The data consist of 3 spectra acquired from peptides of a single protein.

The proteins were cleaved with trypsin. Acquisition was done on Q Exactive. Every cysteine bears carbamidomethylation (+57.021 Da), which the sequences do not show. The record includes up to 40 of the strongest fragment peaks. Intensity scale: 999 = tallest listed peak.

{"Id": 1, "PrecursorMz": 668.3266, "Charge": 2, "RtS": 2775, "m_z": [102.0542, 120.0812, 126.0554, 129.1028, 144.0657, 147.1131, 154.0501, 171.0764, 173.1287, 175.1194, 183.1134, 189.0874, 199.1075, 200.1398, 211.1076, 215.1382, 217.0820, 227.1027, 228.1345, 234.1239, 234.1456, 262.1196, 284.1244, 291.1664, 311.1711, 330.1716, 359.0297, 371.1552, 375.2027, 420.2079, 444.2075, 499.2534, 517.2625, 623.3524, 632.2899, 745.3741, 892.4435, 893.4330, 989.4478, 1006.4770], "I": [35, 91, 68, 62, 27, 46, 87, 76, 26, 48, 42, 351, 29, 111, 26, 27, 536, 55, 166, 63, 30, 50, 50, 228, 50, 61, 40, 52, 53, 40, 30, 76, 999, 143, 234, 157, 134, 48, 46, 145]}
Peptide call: SELNFIDPEGSK
How sure: 0.99
Peaks accounted for: imm. E = 102.0542; imm. F = 120.0812; y1-H2O = 129.1028; y1 = 147.1131; a2 = 189.0874; PE-CO internal = 199.1075; LN-CO internal = 200.1398; b2 = 217.0820; PE internal = 227.1027; LN internal = 228.1345; NF-CO internal = 234.1239; y2 = 234.1456; NF internal = 262.1196; PEG internal = 284.1244; y3 = 291.1664; PEGS internal = 371.1552; LNF internal = 375.2027; y4 = 420.2079; b4 = 444.2075; y5-H2O = 499.2534; y5 = 517.2625; y6 = 632.2899; y7 = 745.3741; y8 = 892.4435; y9 = 1006.4770

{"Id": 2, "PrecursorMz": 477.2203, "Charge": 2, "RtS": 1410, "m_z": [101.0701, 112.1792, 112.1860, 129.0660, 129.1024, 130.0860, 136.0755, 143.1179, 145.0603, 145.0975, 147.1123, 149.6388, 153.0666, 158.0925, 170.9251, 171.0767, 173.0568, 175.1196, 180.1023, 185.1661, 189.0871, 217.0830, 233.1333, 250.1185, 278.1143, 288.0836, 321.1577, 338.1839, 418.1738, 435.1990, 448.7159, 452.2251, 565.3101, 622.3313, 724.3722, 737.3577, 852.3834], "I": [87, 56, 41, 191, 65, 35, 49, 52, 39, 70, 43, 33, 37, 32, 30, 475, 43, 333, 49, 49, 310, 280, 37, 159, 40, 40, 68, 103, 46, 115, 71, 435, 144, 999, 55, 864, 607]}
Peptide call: TDDGINYR
How sure: 0.99
Peaks accounted for: imm. Y = 136.0755; DG-CO internal = 145.0603; y1-NH3 = 158.0925; DG internal = 173.0568; y1 = 175.1196; a2 = 189.0871; b2 = 217.0830; NY-CO internal = 250.1185; NY internal = 278.1143; DDG internal = 288.0836; y2-NH3 = 321.1577; y2 = 338.1839; y3-NH3 = 435.1990; y3 = 452.2251; y4 = 565.3101; y5 = 622.3313; y6 = 737.3577; y7 = 852.3834

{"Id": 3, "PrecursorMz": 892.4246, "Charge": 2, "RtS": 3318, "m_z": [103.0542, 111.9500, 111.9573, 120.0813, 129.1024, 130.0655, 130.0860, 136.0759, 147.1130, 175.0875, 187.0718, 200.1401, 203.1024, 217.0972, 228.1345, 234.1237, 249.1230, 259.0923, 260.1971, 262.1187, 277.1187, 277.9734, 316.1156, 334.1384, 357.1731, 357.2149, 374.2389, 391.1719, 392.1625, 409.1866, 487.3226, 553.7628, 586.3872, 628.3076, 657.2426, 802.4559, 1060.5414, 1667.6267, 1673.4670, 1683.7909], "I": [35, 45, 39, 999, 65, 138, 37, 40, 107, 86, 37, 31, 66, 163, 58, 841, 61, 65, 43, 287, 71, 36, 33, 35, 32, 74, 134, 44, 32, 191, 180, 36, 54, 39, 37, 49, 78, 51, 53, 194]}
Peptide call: NFFEGEEETDVINIK
How sure: 0.99
Peaks accounted for: imm. F = 120.0813; y1-H2O = 129.1024; y1-NH3 = 130.0860; y1 = 147.1130; EG internal = 187.0718; IN-CO internal = 200.1401; IN internal = 228.1345; a2 = 234.1237; FE-CO internal = 249.1230; EE internal = 259.0923; y2 = 260.1971; b2 = 262.1187; FE internal = 277.1187; EGE internal = 316.1156; FEG internal = 334.1384; y3-NH3 = 357.2149; y3 = 374.2389; b3-H2O = 391.1719; b3-NH3 = 392.1625; b3 = 409.1866; y4 = 487.3226; y5 = 586.3872; y7 = 802.4559; y9 = 1060.5414

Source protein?
Uncharacterized protein (TPE_0668, S6A840, Treponema pedis).

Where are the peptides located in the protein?
NFFEGEEETDVINIK (102-116), SELNFIDPEGSK (307-318), TDDGINYR (400-407).

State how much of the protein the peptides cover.
Covered: 35 of 480 residues = 7%.